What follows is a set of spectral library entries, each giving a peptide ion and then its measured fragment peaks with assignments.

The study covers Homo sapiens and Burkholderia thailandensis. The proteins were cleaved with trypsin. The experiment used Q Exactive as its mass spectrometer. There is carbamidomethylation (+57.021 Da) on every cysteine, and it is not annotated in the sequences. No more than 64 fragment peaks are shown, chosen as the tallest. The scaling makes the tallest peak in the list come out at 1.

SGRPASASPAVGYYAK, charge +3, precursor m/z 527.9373
102.0550 / 0.131
110.0720 / 0.141
120.0810 / 0.451
129.1020 / 0.611 (y1-H2O+)
130.0870 / 0.196 (y1-NH3+)
131.0820 / 0.176 (internal AS-CO)
136.0760 / 0.580 (imm Y)
141.1030 / 0.454 (internal PA-CO)
147.1130 / 0.354 (y1+)
159.0770 / 0.134 (internal AS)
169.0970 / 0.595 (internal PA)
175.1190 / 0.276
197.1290 / 0.173
214.1560 / 0.113
218.1500 / 0.246 (y2+)
243.1120 / 0.209
256.1290 / 0.102 (internal PAS)
301.1620 / 0.185 (b3+)
307.1120 / 0.150
348.6750 / 0.206 (b8-H2O++)
357.6800 / 0.153 (b8++)
376.7700 / 0.102
381.2140 / 0.305 (y3+)
383.2040 / 0.147
384.1560 / 0.185 (internal GYY)
406.2040 / 0.115 (b9++)
433.7890 / 0.108
434.7320 / 0.636 (y8++)
437.2390 / 0.104
443.2350 / 0.142
455.1900 / 0.109 (internal GYYA)
465.2580 / 0.135
465.7520 / 0.183
466.2590 / 0.239
466.7540 / 0.262
478.2470 / 0.112 (y9++)
486.7570 / 0.379
488.2460 / 0.135
497.7420 / 0.141
507.2330 / 0.225
510.2450 / 0.326
518.7560 / 0.312
538.2750 / 0.183 (b6-H2O+)
544.2750 / 0.099 (y4+)
556.2910 / 0.186
599.3280 / 0.274 (a7+)
601.2990 / 0.825 (y5+)
627.3200 / 0.668 (b7+)
651.3180 / 0.108 (internal PAVGYY)
684.4420 / 0.108
686.3640 / 0.429
687.3540 / 0.206
696.3430 / 0.397 (b8-H2O+)
700.3650 / 0.729 (y6+)
703.3780 / 0.364
714.3530 / 1.000 (b8+)
741.4600 / 0.185
768.3960 / 0.100
771.4050 / 0.560 (y7+)
838.4080 / 0.103
854.4450 / 0.135 (a10+)
855.4930 / 0.109
868.4590 / 0.518 (y8+)
882.4460 / 0.293 (b10+)
Conf.: almost certain, 99%

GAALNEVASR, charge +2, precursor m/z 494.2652
101.0710 / 0.178 (a2+)
102.0550 / 0.021 (imm E)
110.0720 / 0.023
112.0870 / 0.021 (imm R-NH3)
120.0810 / 0.018
127.0870 / 0.023
129.0660 / 0.294 (b2+)
129.0750 / 0.016
129.1020 / 0.060
130.0860 / 0.019
143.1180 / 0.026
147.1130 / 0.020
155.0820 / 0.264
157.1340 / 0.197 (internal AL-CO)
158.0910 / 0.017 (y1-NH3+)
175.1190 / 0.121 (y1+)
185.1290 / 0.104 (internal AL)
187.1440 / 0.259
197.1290 / 0.024
200.1030 / 0.597 (b3+)
215.1390 / 0.053
226.0830 / 0.019 (internal NE-H2O)
228.1340 / 0.042 (internal LN)
232.1110 / 0.023
242.1500 / 0.018
243.1080 / 0.020
244.0930 / 0.067 (internal NE)
245.1240 / 0.029 (y2-NH3+)
258.1460 / 0.017 (internal VAS)
262.1510 / 0.083 (y2+)
268.1650 / 0.031
275.1710 / 0.022
285.1920 / 0.126 (a4+)
297.1190 / 0.021
299.1710 / 0.029 (internal ALN)
311.1710 / 0.019
313.1880 / 0.050 (b4+)
314.1470 / 0.023
316.1610 / 0.032 (y3-NH3+)
320.1640 / 0.017
333.1880 / 0.298 (y3+)
341.2180 / 0.018
343.1600 / 0.036 (internal NEV)
345.2140 / 0.019
357.1760 / 0.017 (internal LNE)
382.2080 / 0.032
410.2060 / 0.048 (b5-NH3+)
411.2170 / 0.026
427.2280 / 0.023 (b5+)
432.2560 / 0.353 (y4+)
485.2590 / 0.019 (prec-H2O++)
539.2460 / 0.031 (b6-NH3+)
543.2850 / 0.029 (y5-H2O+)
561.3000 / 0.337 (y5+)
645.3550 / 0.031
657.3330 / 0.036 (y6-H2O+)
658.3150 / 0.084 (y6-NH3+)
675.3420 / 1.000 (y6+)
756.3870 / 0.022
774.4000 / 0.135
788.4260 / 0.276 (y7+)
802.4370 / 0.024
857.4120 / 0.038
859.4650 / 0.124 (y8+)
Conf.: almost certain, 99%